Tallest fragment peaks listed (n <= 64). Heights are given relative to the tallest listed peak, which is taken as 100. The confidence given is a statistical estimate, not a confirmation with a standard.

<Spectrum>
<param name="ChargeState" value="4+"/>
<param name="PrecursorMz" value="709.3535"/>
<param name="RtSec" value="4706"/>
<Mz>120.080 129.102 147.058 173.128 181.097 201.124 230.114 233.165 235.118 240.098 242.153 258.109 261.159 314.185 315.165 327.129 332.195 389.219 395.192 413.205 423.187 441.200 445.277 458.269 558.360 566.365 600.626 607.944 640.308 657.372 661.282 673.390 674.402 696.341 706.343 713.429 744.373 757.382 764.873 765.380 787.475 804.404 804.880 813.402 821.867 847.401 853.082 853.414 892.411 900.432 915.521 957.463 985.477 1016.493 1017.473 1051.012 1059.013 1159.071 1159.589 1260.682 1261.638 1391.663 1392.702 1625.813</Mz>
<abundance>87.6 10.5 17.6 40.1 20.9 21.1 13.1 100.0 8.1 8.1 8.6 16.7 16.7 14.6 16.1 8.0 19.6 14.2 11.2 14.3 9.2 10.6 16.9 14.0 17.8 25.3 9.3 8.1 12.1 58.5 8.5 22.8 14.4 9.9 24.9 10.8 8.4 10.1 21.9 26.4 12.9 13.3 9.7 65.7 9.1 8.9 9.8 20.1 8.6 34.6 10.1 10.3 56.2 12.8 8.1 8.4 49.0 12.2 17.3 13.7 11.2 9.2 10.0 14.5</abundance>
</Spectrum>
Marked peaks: y3 332.195, y4 445.277, y5 558.360, y6 673.390, y8 915.521, y8++ 458.269, y10 1159.589, y12 1391.663, y12++ 696.341, y13++ 764.873, y14 1625.813, y14++ 813.402, y15++ 900.432, y15+++ 600.626, y17++ 985.477, y18++ 1059.013, y18+++ 706.343, y20++ 1159.071, b2 261.159, b3 389.219, b17++ 1017.473, y1-H2O 129.102, y3-H2O 314.185, y3-NH3 315.165, y14-H2O++ 804.404, y14-NH3++ 804.880, a2 233.165, int SI-CO 173.128, int SI 201.124, int QE-CO 230.114, int PH 235.118, int QE-H2O 240.098, int QE 258.109, Imm-F 120.080, y13++ isotope 765.380
Potential peptides:
#1 FIQESIFGLC(pam)PHMTEDNKDLIQGK - good, 90%
Elemental formula: C125H196N32O39S2
Precursor mass error: +2.5 ppm
Organism: Rattus norvegicus
Neutral mass: 2833.385 Da

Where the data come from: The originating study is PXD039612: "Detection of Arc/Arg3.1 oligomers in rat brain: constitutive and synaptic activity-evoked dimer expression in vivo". Sample: Rattus norvegicus. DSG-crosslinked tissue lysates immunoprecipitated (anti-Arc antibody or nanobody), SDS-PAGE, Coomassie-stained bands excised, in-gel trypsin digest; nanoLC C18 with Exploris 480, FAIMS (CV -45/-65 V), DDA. Proteins were proteolysed with trypsin. Instrument: Orbitrap Exploris 480, HCD.